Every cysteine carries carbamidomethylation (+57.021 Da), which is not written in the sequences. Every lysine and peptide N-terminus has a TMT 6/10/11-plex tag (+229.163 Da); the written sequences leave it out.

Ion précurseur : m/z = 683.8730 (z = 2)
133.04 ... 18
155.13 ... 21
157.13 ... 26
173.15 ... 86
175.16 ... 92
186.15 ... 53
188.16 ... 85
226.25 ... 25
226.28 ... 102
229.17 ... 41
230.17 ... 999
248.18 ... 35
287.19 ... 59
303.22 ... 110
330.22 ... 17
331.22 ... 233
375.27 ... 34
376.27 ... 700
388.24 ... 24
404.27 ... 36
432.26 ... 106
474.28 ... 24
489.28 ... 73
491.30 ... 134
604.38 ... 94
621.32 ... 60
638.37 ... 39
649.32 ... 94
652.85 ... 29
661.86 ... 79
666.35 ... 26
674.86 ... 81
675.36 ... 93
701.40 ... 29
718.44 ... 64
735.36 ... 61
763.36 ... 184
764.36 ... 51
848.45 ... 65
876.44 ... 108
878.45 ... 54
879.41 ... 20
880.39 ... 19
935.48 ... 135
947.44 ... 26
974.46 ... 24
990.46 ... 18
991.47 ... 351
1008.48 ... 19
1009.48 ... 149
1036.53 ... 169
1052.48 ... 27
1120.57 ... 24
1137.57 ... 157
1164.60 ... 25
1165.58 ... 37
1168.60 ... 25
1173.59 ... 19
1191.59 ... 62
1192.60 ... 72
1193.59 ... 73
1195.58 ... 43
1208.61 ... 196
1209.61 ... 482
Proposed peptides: {"TTGCNLDK": 0.99}
Modifications: only the fixed ones | Elemental formula: C51[13C]8H101N13[15N]2O19S | Theoretical neutral mass: 1365.7328 Da | Intensity explained: 62% | Bond coverage: 7 of 7 | Protein match: Nuclear factor of activated T-cells 5 (NFAT5, O94916) | Location: 577-584 | Neutral mass: 1365.731 Da | Residues whose order the peaks leave open: none
Assigned peaks: 376.27 = y1 | 491.30 = y2 | 604.38 = y3 | 878.45 = y5 | 935.48 = y6 | 1036.53 = y7 | 331.22 = b1 | 432.26 = b2 | 489.28 = b3 | 649.32 = b4 | 763.36 = b5 | 876.44 = b6 | 991.47 = b7 | 474.28 = y2-NH3 | 701.40 = y4-NH3 | 303.22 = a1 | 404.27 = a2 | 621.32 = a4 | 735.36 = a5 | 848.45 = a6 | 674.86 = p-H2O 2+ | 675.36 = p-NH3 2+ | 133.04 = C(cam) immonium | 230.17 = whole tag

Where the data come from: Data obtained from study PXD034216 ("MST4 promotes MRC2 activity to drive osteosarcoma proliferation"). Organism(s): Homo sapiens. Sample details: strain: SaOS-2; material: osteosarcoma cells; tmt mix: MST4 overexpression and empty vector control, three replicates each. Enzyme used for proteolysis: trypsin. Data were collected with HCD fragmentation on Orbitrap Fusion.